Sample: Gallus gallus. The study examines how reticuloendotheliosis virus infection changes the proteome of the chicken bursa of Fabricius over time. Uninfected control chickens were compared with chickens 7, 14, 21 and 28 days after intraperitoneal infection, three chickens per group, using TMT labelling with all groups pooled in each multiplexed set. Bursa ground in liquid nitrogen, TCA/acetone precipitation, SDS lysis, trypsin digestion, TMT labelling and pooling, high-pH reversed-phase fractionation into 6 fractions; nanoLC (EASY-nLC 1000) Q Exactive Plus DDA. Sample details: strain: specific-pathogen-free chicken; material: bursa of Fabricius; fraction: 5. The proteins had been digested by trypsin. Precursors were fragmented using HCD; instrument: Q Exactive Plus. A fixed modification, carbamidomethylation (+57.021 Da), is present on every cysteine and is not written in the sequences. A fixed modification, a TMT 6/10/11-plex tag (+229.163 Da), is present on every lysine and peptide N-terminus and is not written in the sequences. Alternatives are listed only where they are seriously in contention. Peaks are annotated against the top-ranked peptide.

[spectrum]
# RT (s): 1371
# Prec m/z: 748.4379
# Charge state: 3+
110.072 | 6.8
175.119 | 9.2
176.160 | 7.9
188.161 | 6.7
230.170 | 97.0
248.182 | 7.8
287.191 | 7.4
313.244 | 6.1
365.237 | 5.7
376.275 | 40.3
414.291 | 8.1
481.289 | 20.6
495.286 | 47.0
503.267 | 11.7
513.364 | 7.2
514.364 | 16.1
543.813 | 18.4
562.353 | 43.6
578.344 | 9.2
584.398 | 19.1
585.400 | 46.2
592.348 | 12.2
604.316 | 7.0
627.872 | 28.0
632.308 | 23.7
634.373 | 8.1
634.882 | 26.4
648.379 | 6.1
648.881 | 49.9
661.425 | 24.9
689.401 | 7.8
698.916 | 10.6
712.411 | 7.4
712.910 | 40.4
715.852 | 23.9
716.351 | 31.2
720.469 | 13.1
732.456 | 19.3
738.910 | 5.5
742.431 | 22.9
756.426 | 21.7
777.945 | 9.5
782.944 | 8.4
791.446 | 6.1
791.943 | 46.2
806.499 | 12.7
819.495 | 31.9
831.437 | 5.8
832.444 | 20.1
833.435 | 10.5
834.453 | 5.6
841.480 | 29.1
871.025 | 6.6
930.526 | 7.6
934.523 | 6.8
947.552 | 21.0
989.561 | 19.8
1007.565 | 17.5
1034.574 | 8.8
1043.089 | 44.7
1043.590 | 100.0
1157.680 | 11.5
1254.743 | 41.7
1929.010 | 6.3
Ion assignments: cleaved tag at 230.170; b8++ at 648.881; b5++ at 495.286; b11++ at 791.943; y2 at 562.353; y9 at 1254.743; b9++ at 712.910; y1 at 376.275; y5 at 819.495; b12++ at 841.480; y9++ at 627.872; y3 at 661.425; b4 at 632.308; p-H2O+++ at 742.431; b10++ at 756.426; y6 at 947.552; b5 at 989.561; y4 at 732.456; b6++ at 543.813; y10++ at 806.499; b7++ at 592.348; b3 at 503.267; y8 at 1157.680; b11-H2O++ at 782.944; y6-NH3 at 930.526; b1 at 287.191; a4 at 604.316; b13++ at 934.523; y11++ at 871.025
Putative IDs:
  GSEEKPPLQSAVWK, probability 99%
Elemental formula: C94[13C]12H170N21[15N]3O28; Monoisotopic mass: 2242.2930 Da; Error: -0.5 ppm; Share of listed intensity explained: 58%; Cleavages seen: 12 of 13; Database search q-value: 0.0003; From protein: Prenylcysteine oxidase 1 (PCYOX1, A0A8V0Z6I7); Residues: 390-403; Protein's organism: Gallus gallus; Neutral mass: 2242.292 Da